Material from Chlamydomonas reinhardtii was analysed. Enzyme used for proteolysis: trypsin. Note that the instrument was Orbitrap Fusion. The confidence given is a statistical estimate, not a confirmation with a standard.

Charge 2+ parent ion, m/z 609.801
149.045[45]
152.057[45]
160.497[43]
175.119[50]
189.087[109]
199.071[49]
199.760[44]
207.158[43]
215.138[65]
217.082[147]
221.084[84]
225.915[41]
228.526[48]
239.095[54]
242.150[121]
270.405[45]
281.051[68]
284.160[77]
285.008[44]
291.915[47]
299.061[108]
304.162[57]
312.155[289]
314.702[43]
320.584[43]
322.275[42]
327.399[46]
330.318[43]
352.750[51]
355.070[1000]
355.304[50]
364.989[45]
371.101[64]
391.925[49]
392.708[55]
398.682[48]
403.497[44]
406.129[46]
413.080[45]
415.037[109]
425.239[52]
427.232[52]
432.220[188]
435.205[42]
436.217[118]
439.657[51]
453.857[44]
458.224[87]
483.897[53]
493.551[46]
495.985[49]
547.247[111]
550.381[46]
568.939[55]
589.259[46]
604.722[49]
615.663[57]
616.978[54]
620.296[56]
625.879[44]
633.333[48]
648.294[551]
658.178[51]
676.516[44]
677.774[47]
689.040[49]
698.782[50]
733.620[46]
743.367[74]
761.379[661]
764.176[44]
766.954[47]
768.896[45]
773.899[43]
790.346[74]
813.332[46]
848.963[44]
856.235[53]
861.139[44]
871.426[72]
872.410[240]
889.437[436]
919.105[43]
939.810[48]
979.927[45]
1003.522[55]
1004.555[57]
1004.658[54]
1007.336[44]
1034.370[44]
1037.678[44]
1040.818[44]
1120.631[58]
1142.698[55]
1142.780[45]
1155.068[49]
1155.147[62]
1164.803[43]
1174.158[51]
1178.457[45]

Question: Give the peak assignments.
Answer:
mz,ion
175.119,y1
189.087,a2
199.071,b2-H2O
217.082,b2
304.162,y2
312.155,b3-H2O
432.220,y3
436.217,y7-H2O(2+)
458.224,b4
547.247,y4
648.294,y5
743.367,y6-H2O
761.379,y6
871.426,y7-H2O
872.410,y7-NH3
889.437,y7

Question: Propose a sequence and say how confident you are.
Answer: DTIQLTDQER (prob. 0.99)

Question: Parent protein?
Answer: Poly A polymerase head domain-containing protein (CHLRE_17g726100v5, A0A2K3CQM2), residues 117 to 126.